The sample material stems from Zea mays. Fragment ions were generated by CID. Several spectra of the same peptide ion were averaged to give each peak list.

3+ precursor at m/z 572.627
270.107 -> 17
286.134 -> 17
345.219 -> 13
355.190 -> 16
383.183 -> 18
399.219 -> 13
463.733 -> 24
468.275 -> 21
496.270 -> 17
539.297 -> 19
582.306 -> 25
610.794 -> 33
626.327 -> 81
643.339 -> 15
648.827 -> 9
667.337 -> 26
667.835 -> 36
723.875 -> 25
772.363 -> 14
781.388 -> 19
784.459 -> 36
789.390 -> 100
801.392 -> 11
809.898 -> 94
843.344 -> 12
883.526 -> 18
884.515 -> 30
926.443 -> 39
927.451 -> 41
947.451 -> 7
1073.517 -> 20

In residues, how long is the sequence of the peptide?
Length: 15 residues.

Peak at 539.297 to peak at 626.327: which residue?
The separation is 87.030, consistent with serine (S) at residue mass 87.032.

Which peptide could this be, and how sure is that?
1. PGDLLFFHYSGHGIR, probability 99%

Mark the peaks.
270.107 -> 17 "b3"
286.134 -> 17 "internal GDL"
345.219 -> 13 "y3"
355.190 -> 16 "a4"
383.183 -> 18 "b4"
399.219 -> 13 "internal GDLL"
463.733 -> 24 "y8++"
468.275 -> 21 "a5"
496.270 -> 17 "b5"
539.297 -> 19 "y5"
582.306 -> 25 "?"
610.794 -> 33 "y10++"
626.327 -> 81 "y6"
643.339 -> 15 "b6"
648.827 -> 9 "?"
667.337 -> 26 "y11++"
667.835 -> 36 "y11++ 13C"
723.875 -> 25 "y12++"
772.363 -> 14 "y7-NH3"
781.388 -> 19 "y13++"
784.459 -> 36 "?"
789.390 -> 100 "y7"
801.392 -> 11 "y14-NH3++"
809.898 -> 94 "y14++"
843.344 -> 12 "?"
883.526 -> 18 "?"
884.515 -> 30 "?"
926.443 -> 39 "y8"
927.451 -> 41 "b8"
947.451 -> 7 "?"
1073.517 -> 20 "y9"

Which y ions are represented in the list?
y3, y5, y6, y7, y8, y9, y10, y11, y12, y13 and y14.

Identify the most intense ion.
Peak at m/z 789.390, assigned y7: the last 7 residues (YSGHGIR), charge 1+.